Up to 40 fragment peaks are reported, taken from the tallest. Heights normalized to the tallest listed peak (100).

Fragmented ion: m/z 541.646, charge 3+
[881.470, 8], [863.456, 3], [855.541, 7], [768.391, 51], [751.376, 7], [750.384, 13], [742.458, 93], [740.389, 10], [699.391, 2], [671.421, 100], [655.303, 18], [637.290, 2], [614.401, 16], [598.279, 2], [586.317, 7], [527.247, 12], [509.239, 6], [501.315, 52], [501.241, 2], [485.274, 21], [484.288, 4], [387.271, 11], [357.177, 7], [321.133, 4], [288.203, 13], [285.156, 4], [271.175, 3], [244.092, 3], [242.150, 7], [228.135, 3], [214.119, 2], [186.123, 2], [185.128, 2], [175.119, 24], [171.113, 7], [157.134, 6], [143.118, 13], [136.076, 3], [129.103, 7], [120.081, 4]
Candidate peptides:
#1 [-17.0265]-QATKDAGIIAGLNVLR - 0.50
#2 [-17.0265]-QATKDAGLIAGLNVLR - 0.50
Leucine and isoleucine cannot be told apart here.
Precursor neutral mass: 1621.916 Da
Matched peaks, assuming the first:
[881.470, 8] "b9", [863.456, 3] "b9-18", [855.541, 7] "y8", [768.391, 51] "b8", [751.376, 7] "?", [750.384, 13] "b8-18", [742.458, 93] "y7", [740.389, 10] "a8", [699.391, 2] "?", [671.421, 100] "y6", [655.303, 18] "b7", [637.290, 2] "b7-18", [614.401, 16] "y5", [598.279, 2] "b6", [586.317, 7] "?", [527.247, 12] "b5", [509.239, 6] "b5-18", [501.315, 52] "y4", [501.241, 2] "?", [485.274, 21] "?", [484.288, 4] "y4-17", [387.271, 11] "y3", [357.177, 7] "int. DAGI", [321.133, 4] "?", [288.203, 13] "y2", [285.156, 4] "int. GLN", [271.175, 3] "y2-17", [244.092, 3] "int. DAG", [242.150, 7] "int. AGI", [228.135, 3] "int. LN", [214.119, 2] "int. NV", [186.123, 2] "int. NV-28", [185.128, 2] "int. IA", [175.119, 24] "y1", [171.113, 7] "int. GI", [157.134, 6] "int. IA-28", [143.118, 13] "int. GI-28", [136.076, 3] "?", [129.103, 7] "?", [120.081, 4] "?"

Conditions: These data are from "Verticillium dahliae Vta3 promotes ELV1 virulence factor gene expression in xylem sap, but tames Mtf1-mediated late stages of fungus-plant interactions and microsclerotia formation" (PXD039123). Organism: Verticillium dahliae JR2. Protein digestion was performed with trypsin. For these measurements the instrument was Q Exactive HF. Charge deconvolution was applied to those fragments whose charge was readable.